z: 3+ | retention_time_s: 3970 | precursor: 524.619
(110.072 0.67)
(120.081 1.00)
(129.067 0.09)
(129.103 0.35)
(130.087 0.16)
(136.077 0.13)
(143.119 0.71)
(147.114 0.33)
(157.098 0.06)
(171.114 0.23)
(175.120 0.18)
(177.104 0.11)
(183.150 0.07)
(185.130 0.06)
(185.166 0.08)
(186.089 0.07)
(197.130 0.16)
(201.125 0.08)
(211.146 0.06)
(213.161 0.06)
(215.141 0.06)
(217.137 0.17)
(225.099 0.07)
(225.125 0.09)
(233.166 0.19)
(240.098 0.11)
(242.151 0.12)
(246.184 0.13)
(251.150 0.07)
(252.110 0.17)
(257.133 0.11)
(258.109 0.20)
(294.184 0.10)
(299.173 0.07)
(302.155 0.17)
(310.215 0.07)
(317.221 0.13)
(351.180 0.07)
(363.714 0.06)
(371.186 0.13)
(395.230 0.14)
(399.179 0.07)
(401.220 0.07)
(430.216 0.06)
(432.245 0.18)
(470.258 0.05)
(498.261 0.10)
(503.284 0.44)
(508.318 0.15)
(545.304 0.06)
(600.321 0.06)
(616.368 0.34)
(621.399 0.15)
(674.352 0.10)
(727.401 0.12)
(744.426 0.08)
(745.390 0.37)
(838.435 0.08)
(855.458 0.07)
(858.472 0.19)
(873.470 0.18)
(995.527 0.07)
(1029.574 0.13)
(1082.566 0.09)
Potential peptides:
  GLMLQGVEQLADAVK - 0.50
  GIMLQGVEQLADAVK - 0.50
Precursor neutral mass: 1570.835 Da
Annotation (top candidate): 147.114 y(1), 246.184 y(2), 317.221 y(3), 432.245 y(4), 503.284 y(5), 616.368 y(6), 744.426 y(7), 873.470 y(8), 1029.574 y(10), 171.114 b(2), 302.155 b(3), 600.321 b(6), 129.103 y(1)-H2O, 130.087 y(1)-NH3, 727.401 y(7)-NH3, 363.714 y(7)-H2O++, 855.458 y(8)-H2O, 143.119 a(2), 258.109 int ADA, 299.173 int LQG, 430.216 int MLQG

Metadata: Protein digestion was performed with trypsin. The data were collected using HCD fragmentation.